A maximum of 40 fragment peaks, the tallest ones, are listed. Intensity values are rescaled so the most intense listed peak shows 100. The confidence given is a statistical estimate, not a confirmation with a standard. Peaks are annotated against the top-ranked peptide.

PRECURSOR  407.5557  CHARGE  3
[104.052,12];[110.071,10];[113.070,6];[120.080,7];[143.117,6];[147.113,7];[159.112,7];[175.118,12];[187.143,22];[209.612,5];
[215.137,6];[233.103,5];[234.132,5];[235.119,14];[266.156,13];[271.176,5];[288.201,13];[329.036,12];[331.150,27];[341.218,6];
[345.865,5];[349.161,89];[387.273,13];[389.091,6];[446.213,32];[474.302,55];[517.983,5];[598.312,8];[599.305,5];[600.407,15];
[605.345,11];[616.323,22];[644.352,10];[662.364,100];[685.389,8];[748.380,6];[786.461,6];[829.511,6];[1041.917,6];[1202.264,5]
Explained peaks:
- 175.118: y1
- 288.201: y2
- 387.273: y3
- 474.302: y4
- 605.345: y5
- 662.364: y6
- 235.119: b2
- 349.161: b3
- 446.213: b4
- 616.323: b6
- 271.176: y2-NH3
- 644.352: y6-H2O
- 331.150: b3-H2O
- 598.312: b6-H2O
- 104.052: imm. M
- 110.071: imm. H
Assignment: HPNPLGMSVLR - almost certain
PTMs: none | Chemical formula: C53H89N17O14S | Monoisotopic mass: 1219.6496 Da | Precursor mass error: -3.5 ppm | Explained intensity: 70% | Observed mass: 1219.645 Da | Residues the ladder does not order: H1-P2

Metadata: Note that fragmentation was by HCD. Origin: chemical peptide synthesis.